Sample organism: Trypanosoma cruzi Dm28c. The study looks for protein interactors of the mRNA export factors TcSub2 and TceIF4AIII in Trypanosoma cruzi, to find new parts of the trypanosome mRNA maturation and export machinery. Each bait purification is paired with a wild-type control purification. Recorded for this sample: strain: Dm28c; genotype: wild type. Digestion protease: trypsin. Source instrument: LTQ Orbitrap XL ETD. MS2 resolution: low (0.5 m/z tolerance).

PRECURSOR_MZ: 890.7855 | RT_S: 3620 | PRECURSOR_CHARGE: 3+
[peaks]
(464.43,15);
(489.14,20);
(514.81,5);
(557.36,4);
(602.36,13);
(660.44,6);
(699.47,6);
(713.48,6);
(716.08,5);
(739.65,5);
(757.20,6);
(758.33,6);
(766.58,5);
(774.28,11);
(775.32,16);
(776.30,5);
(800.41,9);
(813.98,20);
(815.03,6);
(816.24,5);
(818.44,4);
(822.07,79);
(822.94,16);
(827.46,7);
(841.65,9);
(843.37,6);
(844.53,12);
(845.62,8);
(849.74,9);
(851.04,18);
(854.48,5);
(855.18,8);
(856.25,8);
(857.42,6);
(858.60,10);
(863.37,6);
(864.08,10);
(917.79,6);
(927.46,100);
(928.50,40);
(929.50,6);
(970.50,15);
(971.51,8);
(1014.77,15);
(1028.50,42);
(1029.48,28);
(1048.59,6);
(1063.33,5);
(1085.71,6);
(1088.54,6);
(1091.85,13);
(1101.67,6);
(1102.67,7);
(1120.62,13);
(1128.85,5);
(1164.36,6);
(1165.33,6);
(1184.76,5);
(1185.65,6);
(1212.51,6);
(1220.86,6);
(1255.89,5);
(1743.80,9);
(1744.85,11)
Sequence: LVLAC(cam)GGEAVNTTENLTPEVLGEAGR
Assignment confidence: 0.90
Close rivals: nothing close
Mods: carbamidomethylation on C5; Molecular formula: C112H188N32O41S; Matched intensity: 59%; Bonds covered: 9 of 25; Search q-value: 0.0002; From protein: Chaperonin alpha subunit (TCDM_04101, V5B209); Stretches of unproven order: L1-C5, G6-E8, A9-V10, N11-T12, T13-L16, P18-V20, G22-E23, A24-R26
Assignments:
m/z 489.14: y5
m/z 602.36: y6
m/z 927.46: y9
m/z 464.43: y9++
m/z 1028.50: y10
m/z 514.81: y10++
m/z 851.04: y16++
m/z 557.36: b5
m/z 800.41: b8
m/z 970.50: b10
m/z 1185.65: b12
m/z 822.07: b16++
m/z 1743.80: b17
m/z 1091.85: b21++
m/z 1184.76: b23++
m/z 1048.59: y21-H2O++
m/z 699.47: b14-H2O++
m/z 863.37: b17-H2O++
m/z 843.37: a9
m/z 928.50: y9 13C
m/z 971.51: b10 13C
m/z 1029.48: y10 13C
m/z 1744.85: b17 13C